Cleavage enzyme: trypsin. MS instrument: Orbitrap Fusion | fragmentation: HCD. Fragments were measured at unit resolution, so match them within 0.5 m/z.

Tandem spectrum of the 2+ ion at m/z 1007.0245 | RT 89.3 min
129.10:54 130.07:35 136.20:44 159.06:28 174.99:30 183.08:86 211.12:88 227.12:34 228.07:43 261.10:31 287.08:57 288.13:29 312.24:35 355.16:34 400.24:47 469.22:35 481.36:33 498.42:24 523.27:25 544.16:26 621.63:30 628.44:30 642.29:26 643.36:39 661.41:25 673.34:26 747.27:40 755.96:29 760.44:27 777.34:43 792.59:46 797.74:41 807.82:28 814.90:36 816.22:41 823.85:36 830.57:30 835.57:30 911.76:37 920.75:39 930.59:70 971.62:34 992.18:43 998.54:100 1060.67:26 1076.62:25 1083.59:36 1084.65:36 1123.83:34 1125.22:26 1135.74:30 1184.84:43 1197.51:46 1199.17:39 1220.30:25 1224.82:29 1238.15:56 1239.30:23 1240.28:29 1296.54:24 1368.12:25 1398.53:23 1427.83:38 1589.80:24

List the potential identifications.
(ac)-MLLSVTSRPGISTFGYNK
Conf.: very strong, 99%

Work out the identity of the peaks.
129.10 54 y(1)-H2O
130.07 35 none
136.20 44 imm Y
159.06 28 none
174.99 30 none
183.08 86 none
211.12 88 none
227.12 34 none
228.07 43 none
261.10 31 y(2)
287.08 57 b(2)
288.13 29 none
312.24 35 none
355.16 34 none
400.24 47 b(3)
469.22 35 b(4)-H2O
481.36 33 y(4)
498.42 24 none
523.27 25 none
544.16 26 none
621.63 30 none
628.44 30 y(5)
642.29 26 none
643.36 39 none
661.41 25 none
673.34 26 none
747.27 40 none
755.96 29 none
760.44 27 none
777.34 43 none
792.59 46 none
797.74 41 none
807.82 28 y(15)^2+
814.90 36 none
816.22 41 y(7)
823.85 36 none
830.57 30 none
835.57 30 none
911.76 37 none
920.75 39 y(17)^2+
930.59 70 b(8)
971.62 34 none
992.18 43 none
998.54 100 none
1060.67 26 none
1076.62 25 none
1083.59 36 y(10)
1084.65 36 none
1123.83 34 none
1125.22 26 none
1135.74 30 none
1184.84 43 none
1197.51 46 b(11)
1199.17 39 none
1220.30 25 none
1224.82 29 none
1238.15 56 none
1239.30 23 none
1240.28 29 none
1296.54 24 none
1368.12 25 none
1398.53 23 none
1427.83 38 y(13)
1589.80 24 b(15)

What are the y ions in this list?
y2, y4, y5, y7, y10, y13, y15 and y17.

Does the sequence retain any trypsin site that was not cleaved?
None present.